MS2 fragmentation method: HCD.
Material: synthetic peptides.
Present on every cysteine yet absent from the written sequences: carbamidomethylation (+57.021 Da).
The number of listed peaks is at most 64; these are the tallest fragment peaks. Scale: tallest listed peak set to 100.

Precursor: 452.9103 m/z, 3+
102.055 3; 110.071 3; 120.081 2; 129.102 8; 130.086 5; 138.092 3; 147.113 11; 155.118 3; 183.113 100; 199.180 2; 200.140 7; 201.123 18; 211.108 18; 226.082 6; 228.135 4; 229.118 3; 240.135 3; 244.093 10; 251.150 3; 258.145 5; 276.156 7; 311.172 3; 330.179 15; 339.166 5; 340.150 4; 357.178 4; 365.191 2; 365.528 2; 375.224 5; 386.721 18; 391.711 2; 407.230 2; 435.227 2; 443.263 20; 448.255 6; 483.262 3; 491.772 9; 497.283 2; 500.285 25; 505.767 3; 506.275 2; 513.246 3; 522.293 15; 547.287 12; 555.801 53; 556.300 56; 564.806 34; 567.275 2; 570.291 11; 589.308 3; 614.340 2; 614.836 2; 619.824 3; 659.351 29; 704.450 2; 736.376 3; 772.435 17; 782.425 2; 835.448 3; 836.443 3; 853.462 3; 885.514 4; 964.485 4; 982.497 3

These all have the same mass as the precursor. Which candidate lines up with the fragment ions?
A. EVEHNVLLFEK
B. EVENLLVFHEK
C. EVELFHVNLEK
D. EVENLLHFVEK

Final answer: D, EVENLLHFVEK. Matched b and y ions: 6 for A, 12 for B, 6 for C and 15 for D.

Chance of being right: 99%
Matched peaks: 102.055 is a1, 110.071 is imm. H, 120.081 is imm. F, 129.102 is y1-H2O, 130.086 is y1-NH3, 147.113 is y1, 200.140 is NL-CO internal, 201.123 is a2, 211.108 is b2-H2O, 226.082 is EN-H2O internal, 228.135 is NL internal, 229.118 is b2, 244.093 is EN internal, 251.150 is LH internal, 258.145 is y2-H2O, 276.156 is y2, 330.179 is y5 2+, 339.166 is ENL-H2O internal, 340.150 is b3-H2O, 357.178 is ENL internal, 375.224 is y3, 386.721 is y6 2+, 443.263 is y7 2+, 491.772 is y8-NH3 2+, 497.283 is LHFV internal, 500.285 is y8 2+, 513.246 is HFVE internal, 522.293 is y4, 555.801 is y9-H2O 2+, 556.300 is y9-H2O 2+ 13C, 564.806 is y9 2+, 567.275 is b5-H2O, 614.340 is y10 2+, 614.836 is y10 2+ 13C, 659.351 is y5, 772.435 is y6, 885.514 is y7, 964.485 is b8-H2O, 982.497 is b8